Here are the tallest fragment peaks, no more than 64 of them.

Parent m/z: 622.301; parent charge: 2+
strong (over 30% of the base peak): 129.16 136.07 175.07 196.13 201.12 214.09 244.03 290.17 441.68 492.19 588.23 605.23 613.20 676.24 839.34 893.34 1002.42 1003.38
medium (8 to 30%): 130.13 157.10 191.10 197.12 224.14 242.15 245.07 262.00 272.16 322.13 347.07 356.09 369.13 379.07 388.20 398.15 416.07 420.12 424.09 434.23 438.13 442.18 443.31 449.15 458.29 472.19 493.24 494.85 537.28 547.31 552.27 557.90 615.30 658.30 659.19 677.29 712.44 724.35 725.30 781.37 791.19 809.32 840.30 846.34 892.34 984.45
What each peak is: 175.07: y1+; 290.17: y2+; 492.19: y4+; 605.23: y5+; 676.24: y6+; 839.34: y7+; 420.12: y7++; 1002.42: y8+; 242.15: b2+; 157.10: y1-H2O+; 658.30: y6-H2O+; 984.45: y8-H2O+; 224.14: b2-H2O+; 388.20: b3-NH3+; 214.09: a2+; 724.35: a6+; 613.20: precursor-H2O++; 136.07: imm Y; 840.30: y7+ isotope; 1003.38: y8+ isotope
Matches:
1. QIYYAISDDR | 0.99
Molecular formula: C55H82N14O19 | Calculated monoisotopic mass: 1242.5881 Da | Matched intensity: 43% | Bonds covered: 7 of 9 | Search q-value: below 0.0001 | Observed mass: 1242.587 Da | Residues whose order the peaks leave open: Q1-I2, S7-D8

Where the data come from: Taxonomy: Trichodesmium erythraeum IMS101. Sample conditions: strain: IMS101. Peptides were generated by digestion with trypsin. The mass spectrometer was Orbitrap Fusion. The fragment scans are low resolution (about ±0.5 m/z).